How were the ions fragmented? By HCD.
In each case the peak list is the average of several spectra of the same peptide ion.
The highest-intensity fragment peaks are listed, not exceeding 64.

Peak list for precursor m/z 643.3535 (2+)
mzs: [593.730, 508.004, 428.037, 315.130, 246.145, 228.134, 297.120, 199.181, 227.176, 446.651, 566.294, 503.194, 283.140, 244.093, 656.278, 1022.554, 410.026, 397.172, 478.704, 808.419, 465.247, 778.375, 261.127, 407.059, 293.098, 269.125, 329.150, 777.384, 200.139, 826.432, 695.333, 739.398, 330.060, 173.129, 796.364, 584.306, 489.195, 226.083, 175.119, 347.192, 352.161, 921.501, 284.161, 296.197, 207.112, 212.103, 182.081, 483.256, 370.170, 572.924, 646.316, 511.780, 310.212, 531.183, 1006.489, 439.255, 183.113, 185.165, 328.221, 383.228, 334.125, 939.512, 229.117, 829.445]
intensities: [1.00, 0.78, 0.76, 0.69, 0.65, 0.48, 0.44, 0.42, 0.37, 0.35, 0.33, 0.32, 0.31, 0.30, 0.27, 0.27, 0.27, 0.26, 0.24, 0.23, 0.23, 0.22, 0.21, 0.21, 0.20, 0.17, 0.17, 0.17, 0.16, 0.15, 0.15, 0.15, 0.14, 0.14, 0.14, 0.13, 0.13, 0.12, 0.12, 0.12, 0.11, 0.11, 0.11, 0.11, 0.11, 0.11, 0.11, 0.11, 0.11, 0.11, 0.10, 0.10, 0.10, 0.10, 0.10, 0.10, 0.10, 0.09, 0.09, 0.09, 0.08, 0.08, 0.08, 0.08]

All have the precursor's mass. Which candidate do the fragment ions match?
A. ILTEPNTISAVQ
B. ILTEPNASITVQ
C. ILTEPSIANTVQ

The answer is B, ILTEPNASITVQ.

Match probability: 99%
What each peak is:
246.145 → y2
228.134 → y2-H2O
199.181 → a2
227.176 → b2
283.140 → internal PNA
1022.554 → b10-H2O
808.419 → b8-H2O
826.432 → b8
739.398 → b7
584.306 → internal PNASIT
347.192 → y3
921.501 → b9-H2O
483.256 → internal PNASI
370.170 → internal PNAS
310.212 → b3-H2O
439.255 → b4-H2O
328.221 → b3
939.512 → b9
229.117 → y2-NH3
829.445 → y8